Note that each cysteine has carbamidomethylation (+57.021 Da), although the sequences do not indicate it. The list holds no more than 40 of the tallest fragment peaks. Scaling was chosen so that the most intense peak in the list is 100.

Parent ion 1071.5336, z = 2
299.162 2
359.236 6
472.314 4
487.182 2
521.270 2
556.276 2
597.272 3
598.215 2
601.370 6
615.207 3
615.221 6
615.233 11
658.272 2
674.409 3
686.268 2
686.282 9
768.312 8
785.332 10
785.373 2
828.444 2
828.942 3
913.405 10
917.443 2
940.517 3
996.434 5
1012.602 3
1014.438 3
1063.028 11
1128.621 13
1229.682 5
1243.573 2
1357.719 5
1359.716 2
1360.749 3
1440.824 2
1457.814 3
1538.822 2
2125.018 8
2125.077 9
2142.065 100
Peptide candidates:
  GDNAEQAVQTDIDIAEILAR	90%
Elemental formula: C89H148N26O35 | Monoisotopic mass: 2141.0600 Da | Source protein: 3-hydroxyacyl-[acyl-carrier-protein] dehydratase FabZ (fabZ, Q9A714) | Observed mass: 2141.053 Da | Residues the ladder does not order: G1-E5, D11-A15, L18-R20
Peak annotations: 359.236 = y3, 472.314 = y4, 601.370 = y5, 1128.621 = y10, 1229.682 = y11, 1357.719 = y12, 828.444 = y15^2+, 487.182 = b5, 615.233 = b6, 686.268 = b7, 785.332 = b8, 913.405 = b9, 1014.438 = b10, 598.215 = b6-NH3, 768.312 = b8-NH3, 996.434 = b10-H2O, 658.272 = a7, 1063.028 = precursor-NH3^2+, 2142.065 = precursor, 828.942 = y15^2+ 13C

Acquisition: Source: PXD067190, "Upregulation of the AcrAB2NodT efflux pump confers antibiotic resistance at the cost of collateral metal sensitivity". The sample under study is from Caulobacter vibrioides. Sample conditions: material: whole cells (total protein fraction). The digesting enzyme was trypsin. Data were collected on timsTOF Pro.